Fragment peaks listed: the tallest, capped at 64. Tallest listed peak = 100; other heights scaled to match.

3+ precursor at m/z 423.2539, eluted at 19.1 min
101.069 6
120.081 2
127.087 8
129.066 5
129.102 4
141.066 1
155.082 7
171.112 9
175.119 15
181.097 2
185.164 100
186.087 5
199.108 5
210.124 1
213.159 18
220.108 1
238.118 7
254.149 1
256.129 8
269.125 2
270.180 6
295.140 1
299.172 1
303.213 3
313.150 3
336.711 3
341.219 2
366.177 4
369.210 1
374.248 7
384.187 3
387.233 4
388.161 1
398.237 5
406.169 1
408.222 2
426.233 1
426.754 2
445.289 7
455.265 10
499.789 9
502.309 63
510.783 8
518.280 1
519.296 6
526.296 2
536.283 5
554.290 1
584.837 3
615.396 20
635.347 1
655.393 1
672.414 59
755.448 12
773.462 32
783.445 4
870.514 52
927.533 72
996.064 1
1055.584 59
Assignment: VIGAGPTGLGAAKR
Chance of being right: 99%
Also possible: nothing close
Modifications: none
Chemical formula: C55H98N18O16
Precursor error: -0.7 ppm
Matched intensity: 92%
Cleavages seen: 13 of 13
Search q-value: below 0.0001
Protein's organism: Sordaria macrospora
Neutral mass: 1266.740 Da
Peptide ends: one end was not made by the enzyme
Peak identities:
- internal-GP-CO, 127.087
- internal-GA, 129.066
- internal-GP, 155.082
- internal-IG, 171.112
- y1, 175.119
- internal-PT-H2O, 181.097
- a2, 185.164
- internal-GAG, 186.087
- internal-PT, 199.108
- b2, 213.159
- internal-GPT-H2O, 238.118
- internal-GPT, 256.129
- b3, 270.180
- internal-IGAG, 299.172
- y2, 303.213
- internal-GPTG, 313.150
- y7++, 336.711
- b4, 341.219
- internal-PTGL, 369.210
- y3, 374.248
- y8++, 387.233
- b5, 398.237
- internal-PTGLG, 426.233
- y9-H2O++, 426.754
- y4, 445.289
- y10-H2O++, 455.265
- y11++, 499.789
- y5, 502.309
- y12-H2O++, 519.296
- y13++, 584.837
- y6, 615.396
- b8-H2O, 635.347
- y7-NH3, 655.393
- y7, 672.414
- y8-H2O, 755.448
- y8, 773.462
- y9, 870.514
- y10, 927.533
- y12, 1055.584

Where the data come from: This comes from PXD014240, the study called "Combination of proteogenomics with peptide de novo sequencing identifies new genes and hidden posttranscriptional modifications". Organism(s): Sordaria macrospora. Experimental condition: strain: R19027 (wild type); genotype: wild type; genome: PRJNA391581; material: mycelium; time: 7 days; medium: BMM liquid medium; method: trypsin digestion, pH 8. The digest was prepared with trypsin.